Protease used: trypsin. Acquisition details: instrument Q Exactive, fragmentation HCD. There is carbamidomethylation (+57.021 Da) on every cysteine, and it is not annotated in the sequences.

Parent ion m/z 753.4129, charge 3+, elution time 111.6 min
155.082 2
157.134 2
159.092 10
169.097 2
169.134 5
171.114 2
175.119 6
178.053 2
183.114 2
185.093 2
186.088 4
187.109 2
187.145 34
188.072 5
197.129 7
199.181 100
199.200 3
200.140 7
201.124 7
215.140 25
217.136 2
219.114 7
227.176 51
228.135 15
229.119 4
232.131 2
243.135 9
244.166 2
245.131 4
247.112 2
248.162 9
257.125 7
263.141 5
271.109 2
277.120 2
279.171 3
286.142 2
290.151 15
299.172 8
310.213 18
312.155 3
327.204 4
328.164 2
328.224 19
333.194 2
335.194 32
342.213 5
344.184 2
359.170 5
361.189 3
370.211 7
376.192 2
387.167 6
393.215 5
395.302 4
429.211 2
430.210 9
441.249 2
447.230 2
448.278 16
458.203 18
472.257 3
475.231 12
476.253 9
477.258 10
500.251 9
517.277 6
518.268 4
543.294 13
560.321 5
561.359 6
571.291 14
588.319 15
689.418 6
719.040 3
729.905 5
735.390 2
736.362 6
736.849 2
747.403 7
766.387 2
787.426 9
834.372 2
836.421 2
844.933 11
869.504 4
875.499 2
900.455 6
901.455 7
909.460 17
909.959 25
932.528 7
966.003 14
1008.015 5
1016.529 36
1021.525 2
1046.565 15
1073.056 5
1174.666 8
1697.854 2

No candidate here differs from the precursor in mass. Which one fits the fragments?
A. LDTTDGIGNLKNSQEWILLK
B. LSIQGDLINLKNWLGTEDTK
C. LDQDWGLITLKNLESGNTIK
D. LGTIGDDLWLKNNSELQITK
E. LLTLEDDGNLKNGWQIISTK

E (LLTLEDDGNLKNGWQIISTK). Match counts for b and y ions: 3 for A, 4 for B, 2 for C, 5 for D and 19 for E.

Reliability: almost certain
Peak labels:
| m/z | ion |
|---|---|
| 199.181 | a2 |
| 227.176 | b2 |
| 1016.529 | y18^2 |
| 187.145 | int. LT-28 |
| 335.194 | y3 |
| 215.140 | int. LT |
| 909.959 | y16^2 M+1 |
| 328.224 | b3 |
| 310.213 | b3-18 |
| 909.460 | y16^2 |
| 448.278 | y4 |
| 228.135 | int. NL |
| 1046.565 | y9 |
| 966.003 | y17^2 |
| 844.933 | y15^2 |
| 159.092 | y3-18^2 |
| 787.426 | y14^2 |
| 248.162 | y2 |
| 243.135 | int. LE |
| 1174.666 | y10 |
| 932.528 | y8 |
| 200.140 | int. NL-28 |
| 201.124 | int. IS |
| 197.129 | int. LT-18 |
| 747.403 | parent-18^3 |
| 900.455 | y16-18^2 |
| 689.418 | y6 |
| 561.359 | y5 |
| 1008.015 | y18-17^2 |
| 1073.056 | y19^2 |
| 729.905 | y13^2 |
| 344.184 | int. TLE |
| 836.421 | y15-17^2 |
| 1697.854 | b15 |
| 183.114 | int. IS-18 |
| 875.499 | y7 |